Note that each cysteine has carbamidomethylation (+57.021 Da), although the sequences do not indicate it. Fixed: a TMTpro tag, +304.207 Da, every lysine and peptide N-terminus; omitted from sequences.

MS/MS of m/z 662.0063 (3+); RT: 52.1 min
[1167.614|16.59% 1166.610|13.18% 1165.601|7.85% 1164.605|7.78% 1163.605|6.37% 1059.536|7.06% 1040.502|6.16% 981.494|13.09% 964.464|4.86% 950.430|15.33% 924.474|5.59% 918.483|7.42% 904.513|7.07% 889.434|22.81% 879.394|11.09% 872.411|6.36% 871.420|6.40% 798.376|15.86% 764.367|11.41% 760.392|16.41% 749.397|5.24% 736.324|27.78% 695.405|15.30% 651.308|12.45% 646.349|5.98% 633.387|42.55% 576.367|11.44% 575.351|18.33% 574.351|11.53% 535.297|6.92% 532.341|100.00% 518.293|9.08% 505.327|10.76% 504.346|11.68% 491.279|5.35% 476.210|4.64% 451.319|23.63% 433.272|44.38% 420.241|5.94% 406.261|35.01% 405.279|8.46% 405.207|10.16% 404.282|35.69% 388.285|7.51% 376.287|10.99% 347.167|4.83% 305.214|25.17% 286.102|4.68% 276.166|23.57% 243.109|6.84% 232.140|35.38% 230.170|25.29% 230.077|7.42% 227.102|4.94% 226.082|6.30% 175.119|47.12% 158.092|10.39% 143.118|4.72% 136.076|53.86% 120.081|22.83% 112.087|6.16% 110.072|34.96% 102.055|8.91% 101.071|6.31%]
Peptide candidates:
#1 QVYNDGLENQIETR picked at isotope +1 (good, 90%)
Modifications: only the fixed ones
Formula: C78[13C]7H136N22[15N]2O30
Theoretical neutral mass: 1982.0030 Da
Cleavages seen: 12 of 13
Identified fragments:
101.07: immonium Q
102.06: immonium E
112.09: immonium R-NH3
136.08: immonium Y
158.09: y(1)-NH3
175.12: y(1)
230.08: internal ND
243.11: internal NQ
276.17: y(2)
305.21: intact tag
405.21: y(3)
405.28: a(1)
433.27: b(1)
504.35: a(2)
518.29: y(4)
532.34: b(2)
646.35: y(5)
695.41: b(3)
760.39: y(6)
871.42: y(7)-H2O
872.41: y(7)-NH3
889.43: y(7)
924.47: b(5)
964.46: b(6)-NH3
981.49: b(6)
1059.54: y(9)

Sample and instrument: Source species: Arabidopsis thaliana. Sample conditions: material: seedlings; medium: MS solid medium. Digestion protease: trypsin. Measured on Q Exactive HF (HCD).